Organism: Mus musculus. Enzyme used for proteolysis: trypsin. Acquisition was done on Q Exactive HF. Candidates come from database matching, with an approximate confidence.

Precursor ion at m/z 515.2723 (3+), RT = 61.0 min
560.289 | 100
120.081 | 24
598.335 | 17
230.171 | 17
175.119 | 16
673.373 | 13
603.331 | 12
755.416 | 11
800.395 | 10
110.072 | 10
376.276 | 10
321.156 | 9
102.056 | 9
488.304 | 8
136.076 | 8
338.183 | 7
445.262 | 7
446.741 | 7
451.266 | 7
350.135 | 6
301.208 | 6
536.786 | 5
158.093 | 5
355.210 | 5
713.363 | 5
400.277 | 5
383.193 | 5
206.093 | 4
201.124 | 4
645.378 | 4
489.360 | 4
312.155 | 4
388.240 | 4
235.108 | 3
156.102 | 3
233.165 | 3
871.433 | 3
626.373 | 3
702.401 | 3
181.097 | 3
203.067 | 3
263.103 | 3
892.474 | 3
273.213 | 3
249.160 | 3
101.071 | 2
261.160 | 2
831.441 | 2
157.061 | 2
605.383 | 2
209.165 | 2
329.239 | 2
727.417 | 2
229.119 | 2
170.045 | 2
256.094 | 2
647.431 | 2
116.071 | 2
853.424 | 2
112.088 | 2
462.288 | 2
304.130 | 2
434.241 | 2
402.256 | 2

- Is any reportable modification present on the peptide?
  Yes. The peptide carries the following: a TMT 6/10/11-plex tag on the N-terminus.

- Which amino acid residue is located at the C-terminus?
  The residue is arginine (R).

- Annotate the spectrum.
    175.119 y1
  338.183 y2
  451.266 y3
  598.335 y4
  713.363 y5
  800.395 y6
  871.433 y7
  301.208 b1
  388.240 b2
  445.262 b3
  560.289 b4
  673.373 b5
  831.441 b7
  158.093 y1-17
  321.156 y2-17
  434.241 y3-17
  853.424 y7-18
  273.213 a1
  645.378 a5
  201.124 DI-28 internal
  203.067 SD internal
  229.119 DI internal
  233.165 FL-28 internal
  235.108 DF-28 internal
  261.160 FL internal
  263.103 DF internal
  350.135 SDF internal
  112.088 imm. R-17
  120.081 imm. F
  136.076 imm. Y
  230.171 whole tag

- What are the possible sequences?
  (+229.16)-ASGDIASDFLYR
Match probability: 99%
Also possible: none

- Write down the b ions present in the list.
  b1, b2, b3, b4, b5 and b7.

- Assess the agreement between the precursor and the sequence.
  Against the calculated m/z of 515.2700, the error is +4.5 ppm.

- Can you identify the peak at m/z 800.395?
  m/z 800.395, ion y6, the last 6 residues (SDFLYR), charge 1+.